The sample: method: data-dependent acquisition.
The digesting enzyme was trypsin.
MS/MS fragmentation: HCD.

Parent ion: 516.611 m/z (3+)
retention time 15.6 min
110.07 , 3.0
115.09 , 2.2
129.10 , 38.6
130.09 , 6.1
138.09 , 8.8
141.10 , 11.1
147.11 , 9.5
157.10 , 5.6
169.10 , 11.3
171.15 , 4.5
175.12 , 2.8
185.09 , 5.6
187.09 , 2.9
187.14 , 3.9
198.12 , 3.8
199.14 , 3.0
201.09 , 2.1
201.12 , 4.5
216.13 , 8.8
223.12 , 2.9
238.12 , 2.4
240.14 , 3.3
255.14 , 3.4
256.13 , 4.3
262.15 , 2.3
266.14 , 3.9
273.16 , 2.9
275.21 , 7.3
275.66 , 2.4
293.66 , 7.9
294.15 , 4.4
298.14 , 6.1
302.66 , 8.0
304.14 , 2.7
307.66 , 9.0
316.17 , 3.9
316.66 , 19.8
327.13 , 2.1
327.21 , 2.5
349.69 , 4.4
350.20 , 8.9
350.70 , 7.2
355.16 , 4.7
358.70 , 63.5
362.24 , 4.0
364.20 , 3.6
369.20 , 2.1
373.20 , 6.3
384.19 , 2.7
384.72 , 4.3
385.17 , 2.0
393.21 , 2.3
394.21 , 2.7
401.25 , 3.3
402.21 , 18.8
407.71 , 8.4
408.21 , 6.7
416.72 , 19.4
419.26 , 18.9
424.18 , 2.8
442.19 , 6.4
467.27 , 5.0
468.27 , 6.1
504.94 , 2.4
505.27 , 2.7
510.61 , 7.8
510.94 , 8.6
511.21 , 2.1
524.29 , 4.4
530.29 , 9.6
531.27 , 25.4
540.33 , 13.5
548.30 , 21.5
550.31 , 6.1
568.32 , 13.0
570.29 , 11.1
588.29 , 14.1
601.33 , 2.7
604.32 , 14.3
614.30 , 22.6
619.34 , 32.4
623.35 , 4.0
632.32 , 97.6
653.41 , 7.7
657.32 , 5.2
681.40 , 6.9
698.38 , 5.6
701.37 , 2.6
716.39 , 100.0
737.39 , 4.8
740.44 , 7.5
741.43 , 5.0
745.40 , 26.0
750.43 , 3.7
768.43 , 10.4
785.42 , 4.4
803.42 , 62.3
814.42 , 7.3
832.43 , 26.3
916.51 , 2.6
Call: M(ox)RLNTLSPAEGSKK 0.99
Matched intensity: 82%
Bond coverage: 11 of 13
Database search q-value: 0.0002
Neutral mass: 1546.811 Da
Order not fixed by the main ion series: M1-R2, L3-N4
Marked peaks: y7 = 716.39 | b5 = 632.32 | y7^2+ = 358.70 | y8 = 803.42 | y1-18 = 129.10 | y6 = 619.34 | b7 = 832.43 | b6 = 745.40 | b4 = 531.27 | b5-18 = 614.30 | y5 = 548.30 | b5^2+ = 316.66 | b7^2+ = 416.72 | y4 = 419.26 | y8^2+ = 402.21 | a5 = 604.32 | b5-64 = 568.32 | PA internal = 169.10 | PA-28 internal = 141.10 | PAEGSK internal = 570.29 | b7-64 = 768.43 | y5-18 = 530.29 | y1 = 147.11 | b5-18^2+ = 307.66 | SK internal = 216.13 | precursor-17^3+ = 510.94 | b7-18^2+ = 407.71 | precursor-18^3+ = 510.61 | y2 = 275.21 | b7-18 = 814.42 | b6-64 = 681.40 | b7-17^2+ = 408.21 | PAEGS internal = 442.19 | b6^2+ = 373.20 | PAE internal = 298.14 | y1-17 = 130.09 | SP internal = 185.09 | y7-18 = 698.38 | SP-28 internal = 157.10 | b4-64 = 467.27 | PAEG internal = 355.16 | LS internal = 201.12 | y8-18 = 785.42 | y7-18^2+ = 349.69 | SPA internal = 256.13 | y3 = 362.24 | b4^2+ = 266.14 | SK-18 internal = 198.12 | b6-18^2+ = 364.20 | GSK-18 internal = 255.14 | b2-64 = 240.14 | y4-18 = 401.25 | GSK internal = 273.16 | b2 = 304.14 | y6-18 = 601.33 | b13^2+ = 701.37 | y9 = 916.51 | SPA-18 internal = 238.12 | y8-18^2+ = 393.21 | AE internal = 201.09